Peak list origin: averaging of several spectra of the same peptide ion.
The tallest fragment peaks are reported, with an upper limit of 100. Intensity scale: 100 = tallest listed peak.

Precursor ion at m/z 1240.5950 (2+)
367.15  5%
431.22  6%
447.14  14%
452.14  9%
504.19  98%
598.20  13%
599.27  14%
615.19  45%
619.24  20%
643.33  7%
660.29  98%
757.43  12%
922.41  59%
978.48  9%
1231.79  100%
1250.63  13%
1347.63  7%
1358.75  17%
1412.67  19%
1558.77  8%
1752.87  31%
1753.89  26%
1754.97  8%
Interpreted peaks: 447.14 (y4), 504.19 (y5), 598.20 (b5-NH3), 615.19 (b5), 643.33 (y7-NH3), 660.29 (y7), 757.43 (y8-H2O), 922.41 (y9), 1231.79 (parent-H2O²⁺), 1412.67 (y13), 1558.77 (b13), 1752.87 (y16), 1753.89 (y16 iso1)
Interpretation: ENLEELPDKYDIVFDGVGQGDK
Conf.: probable, 90%
Modifications: none | Chemical formula: C109H166N26O40 | Theoretical neutral mass: 2479.1755 Da | Cleavages seen: 7 of 21 | Order not fixed by the main ion series: E1-E5, P7-K9, Y10-V13, F14-D15, G16-V17, Q19-K22

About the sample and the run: The sample was taken from Zea mays. Note that fragmentation was by HCD. The fragment scans are low resolution (about ±0.5 m/z).